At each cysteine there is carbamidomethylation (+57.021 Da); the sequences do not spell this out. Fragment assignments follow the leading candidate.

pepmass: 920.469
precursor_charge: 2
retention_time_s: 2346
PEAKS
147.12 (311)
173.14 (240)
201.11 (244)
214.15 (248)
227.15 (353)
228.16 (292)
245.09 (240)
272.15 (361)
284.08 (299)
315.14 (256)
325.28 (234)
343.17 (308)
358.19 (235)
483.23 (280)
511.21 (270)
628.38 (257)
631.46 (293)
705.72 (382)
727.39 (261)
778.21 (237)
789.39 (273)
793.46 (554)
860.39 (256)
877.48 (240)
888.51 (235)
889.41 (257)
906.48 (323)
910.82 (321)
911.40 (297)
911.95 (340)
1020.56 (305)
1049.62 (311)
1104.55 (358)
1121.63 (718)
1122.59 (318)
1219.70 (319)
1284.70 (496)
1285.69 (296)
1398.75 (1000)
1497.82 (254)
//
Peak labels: 793.46 = y7, 906.48 = y8 +L, 1020.56 = y9 +N, 511.21 = y9++, 1121.63 = y10 +T, 1284.70 = y11 +Y, 1398.75 = y12 +N, 1497.82 = y13 +V, 272.15 = b3 +AAE, 343.17 = b4 +A, 1104.55 = b11, 888.51 = y8-H2O, 889.41 = y8-NH3, 325.28 = b4-H2O, 315.14 = a4, 911.95 = p-H2O++, 1122.59 = y10 iso1, 1285.69 = y11 iso1
Candidate sequences:
1. AAEAVNYTNLGTAEFLR - firm, 99%
Mods: none; Elemental formula: C81H126N22O27; Theoretical neutral mass: 1838.9163 Da; Explained intensity: 53%; Cleavages seen: 9 of 16; From protein: Carbamoyl-phosphate synthase L chain ATP-binding (Nmar_0273, A9A341); Protein's organism: Nitrosopumilus maritimus; Precursor neutral mass: 1838.923 Da; Order taken from the database: A1-E3, T12-R17

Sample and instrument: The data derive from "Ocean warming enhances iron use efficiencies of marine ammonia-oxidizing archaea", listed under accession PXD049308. Derived from Nitrosopumilus maritimus SCM1. The study asks how growth temperature and iron availability interact to shape iron requirements and iron use efficiency in the marine ammonia-oxidizing archaeon Nitrosopumilus maritimus SCM1. Cultures were grown at 23, 27 and 32 °C under low-iron (250 nM) and high-iron (1.25 µM) conditions, and whole-cell proteomes were compared. Experimental condition: strain: SCM1; material: whole cells; medium: trace metal clean medium with 1 mM ammonia. Proteolysis: trypsin. The measurements were made on Orbitrap Fusion. Fragment m/z values are accurate only to about 0.5.